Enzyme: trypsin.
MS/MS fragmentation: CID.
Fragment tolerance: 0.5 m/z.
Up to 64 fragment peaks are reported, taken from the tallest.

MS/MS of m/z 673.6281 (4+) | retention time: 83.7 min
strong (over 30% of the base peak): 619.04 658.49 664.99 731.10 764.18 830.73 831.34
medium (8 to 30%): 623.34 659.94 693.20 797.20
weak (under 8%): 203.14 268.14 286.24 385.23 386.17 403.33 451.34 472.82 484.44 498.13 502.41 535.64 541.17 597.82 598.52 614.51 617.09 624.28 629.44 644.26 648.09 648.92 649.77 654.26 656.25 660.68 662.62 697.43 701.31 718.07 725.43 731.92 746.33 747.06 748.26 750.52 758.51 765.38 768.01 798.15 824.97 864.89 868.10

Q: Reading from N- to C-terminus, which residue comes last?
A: Lysine, K.

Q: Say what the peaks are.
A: b3-H2O+ 286.24; b4-H2O+ 385.23; b4-H2O+ M+1 386.17; y15+++ 617.09; y16+++ 659.94; b14++ 664.99; y18+++ 731.10; y19+++ 764.18; y20+++ or b17-H2O++ 797.20; y21+++ 830.73

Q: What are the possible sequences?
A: TTTVVNVEGDALGAGILHHLNQK(+304.21)
Conf.: secure, 99%

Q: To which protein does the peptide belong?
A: Neutral amino acid transporter A (SLC1A4, P43007), residues 458 to 480.